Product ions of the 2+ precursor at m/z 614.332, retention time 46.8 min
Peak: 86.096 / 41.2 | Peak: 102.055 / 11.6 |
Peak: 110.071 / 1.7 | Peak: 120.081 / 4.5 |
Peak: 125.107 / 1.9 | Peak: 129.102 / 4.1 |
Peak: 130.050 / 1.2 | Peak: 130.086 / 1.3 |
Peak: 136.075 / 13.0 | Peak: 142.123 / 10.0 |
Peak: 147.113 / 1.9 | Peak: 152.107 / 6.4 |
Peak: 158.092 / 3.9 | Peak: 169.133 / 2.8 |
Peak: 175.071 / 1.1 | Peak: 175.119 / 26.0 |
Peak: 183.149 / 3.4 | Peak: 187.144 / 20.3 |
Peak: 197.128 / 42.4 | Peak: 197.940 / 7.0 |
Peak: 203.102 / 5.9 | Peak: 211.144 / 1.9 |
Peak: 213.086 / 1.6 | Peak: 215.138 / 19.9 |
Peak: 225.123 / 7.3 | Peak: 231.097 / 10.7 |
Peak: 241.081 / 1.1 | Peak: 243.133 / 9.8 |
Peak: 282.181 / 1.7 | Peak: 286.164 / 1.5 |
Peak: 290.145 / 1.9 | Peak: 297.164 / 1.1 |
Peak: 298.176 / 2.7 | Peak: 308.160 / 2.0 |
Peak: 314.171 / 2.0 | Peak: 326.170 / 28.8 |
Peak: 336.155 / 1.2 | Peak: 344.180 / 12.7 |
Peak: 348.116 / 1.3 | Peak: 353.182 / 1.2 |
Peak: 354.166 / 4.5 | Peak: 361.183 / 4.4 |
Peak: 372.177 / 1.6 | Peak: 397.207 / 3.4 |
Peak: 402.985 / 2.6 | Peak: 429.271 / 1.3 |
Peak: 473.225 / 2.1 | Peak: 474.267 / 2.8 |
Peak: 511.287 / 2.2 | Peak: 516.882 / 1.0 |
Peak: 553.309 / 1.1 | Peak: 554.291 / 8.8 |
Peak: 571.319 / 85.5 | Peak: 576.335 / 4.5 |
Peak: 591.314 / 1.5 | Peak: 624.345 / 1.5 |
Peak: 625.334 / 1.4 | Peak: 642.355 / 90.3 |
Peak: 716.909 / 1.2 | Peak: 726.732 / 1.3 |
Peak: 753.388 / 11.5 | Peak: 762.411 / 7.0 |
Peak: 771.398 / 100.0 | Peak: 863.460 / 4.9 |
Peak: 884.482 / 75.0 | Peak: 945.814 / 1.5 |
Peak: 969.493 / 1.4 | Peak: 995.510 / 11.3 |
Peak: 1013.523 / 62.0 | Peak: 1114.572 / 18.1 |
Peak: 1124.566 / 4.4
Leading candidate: LTELEAPLADR (prob. 99%)
Elemental formula: C53H90N14O19 | Calculated monoisotopic mass: 1226.6507 Da | Matched intensity: 88% | Taxon: Schistosoma mansoni | Measured neutral mass: 1226.649 Da
Fragment assignments:
175.119,y1
290.145,y2
361.183,y3
474.267,y4
571.319,y5
286.164,y5 2+
642.355,y6
771.398,y7
884.482,y8
1013.523,y9
1114.572,y10
215.138,b2
344.180,b3
158.092,y1-NH3
553.309,y5-H2O
554.291,y5-NH3
624.345,y6-H2O
625.334,y6-NH3
753.388,y7-H2O
995.510,y9-H2O
197.128,b2-H2O
326.170,b3-H2O
187.144,a2
183.149,int(PL-CO)
203.102,int(TE-CO)
211.144,int(PL)
213.086,int(TE-H2O)
225.123,int(EL-H2O)
231.097,int(TE)
243.133,int(EL)
282.181,int(APL)
314.171,int(LEA)
354.166,int(ELE-H2O)
372.177,int(ELE)
397.207,int(PLAD)
473.225,int(TELE)
86.096,immonium L/I
102.055,immonium E

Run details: Sample from Schistosoma mansoni. Experimental condition: material: esophageal fragment of adult worm; time: adult, 45 days after mouse infection. Proteolysis was carried out with trypsin. Analysis was carried out on Q Exactive HF.